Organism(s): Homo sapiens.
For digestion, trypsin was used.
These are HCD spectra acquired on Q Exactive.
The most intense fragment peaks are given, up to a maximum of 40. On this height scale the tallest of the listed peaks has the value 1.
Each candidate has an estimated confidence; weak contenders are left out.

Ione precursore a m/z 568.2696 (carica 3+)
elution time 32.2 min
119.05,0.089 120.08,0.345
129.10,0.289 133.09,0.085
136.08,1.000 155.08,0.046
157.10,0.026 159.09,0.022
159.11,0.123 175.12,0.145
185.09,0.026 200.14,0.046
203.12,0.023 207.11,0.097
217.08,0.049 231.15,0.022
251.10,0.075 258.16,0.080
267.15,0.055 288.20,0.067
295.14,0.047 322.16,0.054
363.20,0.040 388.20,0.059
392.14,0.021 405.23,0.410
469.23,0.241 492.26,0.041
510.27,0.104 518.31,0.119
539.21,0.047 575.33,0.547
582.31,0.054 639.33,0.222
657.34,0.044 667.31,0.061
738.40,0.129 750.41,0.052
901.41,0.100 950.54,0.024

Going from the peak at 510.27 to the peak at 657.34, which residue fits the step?
The gap equals 147.07 and corresponds to phenylalanine (F), which has a residue mass of 147.07.

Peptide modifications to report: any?
Yep: oxidation on M12.

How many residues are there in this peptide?
It has 13 residues.

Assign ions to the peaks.
immonium F (120.08), immonium Y (136.08), y1 (175.12), int AK (200.14), a2 (207.11), y2-CH4SO (258.16), int FF-CO (267.15), int FF (295.14), y2 (322.16), b3 (363.20), int FED (392.14), y3-CH4SO (405.23), y3 (469.23), b4-H2O (492.26), b4 (510.27), y4-CH4SO (518.31), int FFED (539.21), y5-CH4SO (575.33), y4 (582.31), y5 (639.33), b5 (657.34), y6-CH4SO (738.40), b7 (901.41)

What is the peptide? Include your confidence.
YAKFFEDYGLFM(ox)R [99%]

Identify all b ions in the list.
b3, b4, b5 and b7.

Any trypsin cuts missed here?
Yes: after K3 (1 in all).

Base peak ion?
m/z 136.08 is identified as immonium Y, representing the immonium ion of tyrosine.